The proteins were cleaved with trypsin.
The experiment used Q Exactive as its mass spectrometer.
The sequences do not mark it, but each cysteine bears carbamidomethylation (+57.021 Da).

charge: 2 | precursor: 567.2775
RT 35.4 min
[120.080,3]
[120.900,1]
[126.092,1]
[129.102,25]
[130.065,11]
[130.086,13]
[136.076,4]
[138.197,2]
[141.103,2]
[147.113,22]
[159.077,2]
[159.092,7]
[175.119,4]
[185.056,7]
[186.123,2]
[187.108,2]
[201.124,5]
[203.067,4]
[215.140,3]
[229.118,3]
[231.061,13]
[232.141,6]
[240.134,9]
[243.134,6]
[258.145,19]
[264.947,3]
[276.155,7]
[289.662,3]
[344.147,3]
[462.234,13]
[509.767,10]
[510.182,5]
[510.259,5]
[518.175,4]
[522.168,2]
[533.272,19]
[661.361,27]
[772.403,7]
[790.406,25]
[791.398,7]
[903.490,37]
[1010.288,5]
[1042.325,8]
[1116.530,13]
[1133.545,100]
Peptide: DDLEKAWEK
Certainty: high, 99%
Other possibilities: none close
Intensity explained: 77%; Order not shown by the fragments: none
Assigned peaks:
[120.080,3] = unassigned
[120.900,1] = unassigned
[126.092,1] = unassigned
[129.102,25] = y1-H2O
[130.065,11] = unassigned
[130.086,13] = y1-NH3
[136.076,4] = unassigned
[138.197,2] = unassigned
[141.103,2] = unassigned
[147.113,22] = y1
[159.077,2] = unassigned
[159.092,7] = Imm-W
[175.119,4] = unassigned
[185.056,7] = unassigned
[186.123,2] = unassigned
[187.108,2] = unassigned
[201.124,5] = int DL-CO
[203.067,4] = a2
[215.140,3] = int LE-CO
[229.118,3] = int DL
[231.061,13] = b2
[232.141,6] = unassigned
[240.134,9] = unassigned
[243.134,6] = int LE
[258.145,19] = y2-H2O
[264.947,3] = unassigned
[276.155,7] = y2
[289.662,3] = unassigned
[344.147,3] = b3
[462.234,13] = y3
[509.767,10] = y8²⁺
[510.182,5] = unassigned
[510.259,5] = unassigned
[518.175,4] = unassigned
[522.168,2] = unassigned
[533.272,19] = y4
[661.361,27] = y5
[772.403,7] = y6-H2O
[790.406,25] = y6
[791.398,7] = unassigned
[903.490,37] = y7
[1010.288,5] = unassigned
[1042.325,8] = unassigned
[1116.530,13] = unassigned
[1133.545,100] = precursor